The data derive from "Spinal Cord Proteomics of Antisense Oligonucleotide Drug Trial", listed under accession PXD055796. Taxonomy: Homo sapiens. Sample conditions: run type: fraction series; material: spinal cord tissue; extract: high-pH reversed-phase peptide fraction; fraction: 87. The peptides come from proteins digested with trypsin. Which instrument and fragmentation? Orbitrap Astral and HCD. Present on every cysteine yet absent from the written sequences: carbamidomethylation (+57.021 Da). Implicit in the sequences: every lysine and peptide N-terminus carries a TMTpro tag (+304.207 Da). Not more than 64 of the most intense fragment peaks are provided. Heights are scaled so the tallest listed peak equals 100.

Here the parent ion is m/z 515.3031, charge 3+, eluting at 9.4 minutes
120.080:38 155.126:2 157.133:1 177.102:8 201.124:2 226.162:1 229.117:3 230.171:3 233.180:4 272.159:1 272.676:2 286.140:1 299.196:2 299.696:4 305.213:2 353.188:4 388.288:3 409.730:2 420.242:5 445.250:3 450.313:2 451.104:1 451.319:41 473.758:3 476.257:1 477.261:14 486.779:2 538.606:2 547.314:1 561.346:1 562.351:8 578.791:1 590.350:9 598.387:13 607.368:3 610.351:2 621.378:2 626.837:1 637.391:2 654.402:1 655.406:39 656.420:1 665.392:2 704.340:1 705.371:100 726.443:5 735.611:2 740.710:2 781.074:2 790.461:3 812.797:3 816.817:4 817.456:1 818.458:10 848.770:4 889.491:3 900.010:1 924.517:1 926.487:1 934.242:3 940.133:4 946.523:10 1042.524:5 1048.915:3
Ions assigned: y1 +K 451.319 | y1^2 226.162 | y2 +F 598.387 | y2^2 299.696 | y3 +G 655.406 | y4 +A 726.443 | b1 +D 420.242 | b2 +G 477.261 | b3 +I 590.350 | b4 +D 705.371 | b5 +L 818.458 | b6 +A 889.491 | b7 +G 946.523 | a3 562.351 | a5 790.461 | ID-CO internal 201.124 | ID internal 229.117 | GID internal 286.140 | imm(F) 120.080 | intact tag 305.213
Candidates, best first:
1) DGIDLAGFK [0.99]
Calculated monoisotopic mass: 1542.8903 Da
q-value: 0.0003
Organism: Homo sapiens
Precursor neutral mass: 1542.887 Da
Order taken from the database: none